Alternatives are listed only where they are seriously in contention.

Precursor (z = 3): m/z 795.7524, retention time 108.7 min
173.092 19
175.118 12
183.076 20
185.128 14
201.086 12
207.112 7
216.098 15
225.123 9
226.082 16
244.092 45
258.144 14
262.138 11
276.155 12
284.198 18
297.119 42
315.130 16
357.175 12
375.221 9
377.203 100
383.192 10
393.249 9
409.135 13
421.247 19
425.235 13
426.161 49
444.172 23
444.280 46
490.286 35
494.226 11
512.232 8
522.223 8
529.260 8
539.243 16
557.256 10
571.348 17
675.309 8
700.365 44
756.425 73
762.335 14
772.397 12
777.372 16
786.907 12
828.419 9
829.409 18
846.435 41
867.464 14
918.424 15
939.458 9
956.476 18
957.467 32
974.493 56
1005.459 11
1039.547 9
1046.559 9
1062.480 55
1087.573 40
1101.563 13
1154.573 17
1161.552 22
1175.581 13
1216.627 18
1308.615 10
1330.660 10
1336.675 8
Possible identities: {"AISSEGARPAVDLSFQPSQPLSK": 0.90}
PTMs: none
Calculated mass: 2384.2336 Da
Precursor error: +0.7 ppm
Matched intensity: 15%
Bond coverage: 6 of 22
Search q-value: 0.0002
Species: Mus musculus
Observed mass: 2384.235 Da
Fragment assignments:
- 756.425: y7
- 444.280: y4
- 1154.573: b12
- 185.128: b2
- 867.464: y8-NH3
- 1101.563: y10-NH3
- 772.397: b8
- 1039.547: b11
- 1336.675: b14-H2O

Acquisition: The sample is from Mus musculus. Experimental condition: material: whole brain lysate immunoprecipitate; treatment: anti-Gαo IP, GDP; dose: 100 µM nucleotide; extract: gel plug in-gel tryptic digest. Peptides were produced with trypsin as the protease. Fragmentation: HCD; instrument: Q Exactive Plus.